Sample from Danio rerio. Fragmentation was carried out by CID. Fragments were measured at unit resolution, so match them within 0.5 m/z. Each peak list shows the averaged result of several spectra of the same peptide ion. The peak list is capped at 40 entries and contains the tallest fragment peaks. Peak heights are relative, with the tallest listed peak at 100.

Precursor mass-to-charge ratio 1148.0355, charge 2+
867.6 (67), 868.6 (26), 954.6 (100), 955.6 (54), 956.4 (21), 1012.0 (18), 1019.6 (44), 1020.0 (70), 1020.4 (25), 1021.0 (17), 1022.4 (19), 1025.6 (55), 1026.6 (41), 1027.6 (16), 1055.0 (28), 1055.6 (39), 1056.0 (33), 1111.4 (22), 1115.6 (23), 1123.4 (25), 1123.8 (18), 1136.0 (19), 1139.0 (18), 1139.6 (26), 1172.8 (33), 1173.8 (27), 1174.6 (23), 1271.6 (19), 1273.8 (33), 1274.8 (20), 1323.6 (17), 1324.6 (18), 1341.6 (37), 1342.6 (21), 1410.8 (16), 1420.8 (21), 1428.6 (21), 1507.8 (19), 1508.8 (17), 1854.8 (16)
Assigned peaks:
  867.6 y7
  868.6 y7 13C
  954.6 y8
  955.6 y8 13C
  1019.6 y18^2
  1022.4 b10
  1025.6 y9
  1026.6 y9 13C
  1055.0 y19^2
  1123.4 b11
  1139.0 precursor-H2O^2
  1172.8 y10
  1173.8 y10 13C
  1273.8 y11
  1274.8 y11 13C
  1323.6 b13-H2O
  1324.6 b13-NH3
  1341.6 b13
  1342.6 b13 13C
  1410.8 b14-H2O
  1420.8 y12
  1428.6 b14
  1507.8 y13
  1854.8 b18
Candidates:
#1 ADAPSAQM[+15.9949]SFTFASPTEVFFK: near certain
PTMs: oxidation on M8
Calculated monoisotopic mass: 2294.0565 Da
Intensity explained: 66%
Backbone bonds with an ion: 10 of 20
Residues whose order the peaks leave open: A1-D2, P4-M8, P15-V18, F19-K21